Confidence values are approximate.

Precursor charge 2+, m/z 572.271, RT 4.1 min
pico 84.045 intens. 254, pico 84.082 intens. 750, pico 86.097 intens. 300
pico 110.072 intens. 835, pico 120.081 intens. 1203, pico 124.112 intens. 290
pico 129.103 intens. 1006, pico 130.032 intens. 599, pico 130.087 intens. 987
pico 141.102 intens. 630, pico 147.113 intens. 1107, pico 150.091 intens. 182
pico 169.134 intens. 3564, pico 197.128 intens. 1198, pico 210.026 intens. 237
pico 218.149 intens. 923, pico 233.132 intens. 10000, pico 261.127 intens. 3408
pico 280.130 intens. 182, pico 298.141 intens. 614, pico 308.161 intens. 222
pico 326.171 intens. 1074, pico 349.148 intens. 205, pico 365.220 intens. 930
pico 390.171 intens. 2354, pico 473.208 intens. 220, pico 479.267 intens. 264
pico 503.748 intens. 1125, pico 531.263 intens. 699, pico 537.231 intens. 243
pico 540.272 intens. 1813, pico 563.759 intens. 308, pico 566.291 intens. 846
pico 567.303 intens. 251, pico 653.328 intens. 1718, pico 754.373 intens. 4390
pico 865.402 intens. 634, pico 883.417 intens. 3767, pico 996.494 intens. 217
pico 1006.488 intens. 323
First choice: M(ox)LETSSNFAK - very strong
Molecular formula: C48H78N12O18S
Monoisotopic mass: 1142.5278 Da
Share of listed intensity explained: 80%
Bond coverage: 9 of 9
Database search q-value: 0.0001
Residues the ladder does not order: none
What each peak is:
233.132,a2
754.373,y7
883.417,y8
261.127,b2
390.171,b3
540.272,p-64(2+)
653.328,y6
120.081,imm(F)
197.128,b2-64
147.113,y1
326.171,b3-64
129.103,y1-18
130.087,y1-17
365.220,y3
218.149,y2
566.291,y5
84.082,imm(K-17)
865.402,y8-18
563.759,p-17(2+)
86.097,imm(L/I)
479.267,y4
84.045,imm(E-18)
473.208,b4-18
996.494,y9
349.148,SNF internal

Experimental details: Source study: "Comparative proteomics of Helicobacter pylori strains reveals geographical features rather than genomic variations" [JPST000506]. The sample: organism: Helicobacter pylori. enzyme=trypsin.